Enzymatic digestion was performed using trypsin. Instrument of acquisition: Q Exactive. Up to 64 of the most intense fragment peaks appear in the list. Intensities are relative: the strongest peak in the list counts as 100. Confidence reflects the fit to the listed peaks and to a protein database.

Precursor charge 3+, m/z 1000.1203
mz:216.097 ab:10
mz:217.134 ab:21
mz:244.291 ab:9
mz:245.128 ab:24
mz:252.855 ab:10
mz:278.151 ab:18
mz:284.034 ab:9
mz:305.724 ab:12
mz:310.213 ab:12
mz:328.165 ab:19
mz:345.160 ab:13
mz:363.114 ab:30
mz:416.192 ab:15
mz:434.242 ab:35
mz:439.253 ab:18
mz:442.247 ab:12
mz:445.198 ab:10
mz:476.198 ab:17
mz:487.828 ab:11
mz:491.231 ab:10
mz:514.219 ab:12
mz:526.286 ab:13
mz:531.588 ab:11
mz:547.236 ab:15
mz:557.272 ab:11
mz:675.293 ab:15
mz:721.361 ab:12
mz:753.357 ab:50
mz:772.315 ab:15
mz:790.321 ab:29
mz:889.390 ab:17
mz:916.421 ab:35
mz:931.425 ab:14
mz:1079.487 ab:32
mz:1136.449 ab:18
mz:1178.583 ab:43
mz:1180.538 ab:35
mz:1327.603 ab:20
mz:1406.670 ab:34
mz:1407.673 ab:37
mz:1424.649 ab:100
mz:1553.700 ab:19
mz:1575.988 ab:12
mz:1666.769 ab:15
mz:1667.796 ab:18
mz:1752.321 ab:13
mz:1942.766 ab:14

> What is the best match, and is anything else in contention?
* MAC[Carbamidomethyl]LAQDVC[Carbamidomethyl]SPVLEPFTYYGFDGVMK (firm, 99%)

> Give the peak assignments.
278.151 = y2 | 434.242 = y4 | 753.357 = y7 | 916.421 = y8 | 1079.487 = y9 | 1180.538 = y10 | 1327.603 = y11 | 1424.649 = y12 | 1553.700 = y13 | 1666.769 = y14 | 363.114 = b3 | 476.198 = b4 | 547.236 = b5 | 675.293 = b6 | 790.321 = b7 | 889.390 = b8 | 1136.449 = b10 | 772.315 = b7-H2O | 217.134 = int(PF-CO) | 245.128 = int(PF) | 310.213 = int(PVL) | 345.160 = int(AC[Carbamidomethyl]L) | 416.192 = int(AC[Carbamidomethyl]LA) | 439.253 = int(PVLE)

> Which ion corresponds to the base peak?
m/z 1424.649, ion y12, the last 12 residues (PFTYYGFDGVMK), charge 1+.

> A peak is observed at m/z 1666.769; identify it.
The peak at m/z 1666.769 belongs to y14, i.e. the last 14 residues (LEPFTYYGFDGVMK), charge 1+.

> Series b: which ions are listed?
b3, b4, b5, b6, b7, b8 and b10.

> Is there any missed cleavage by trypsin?
Missed cleavages: none.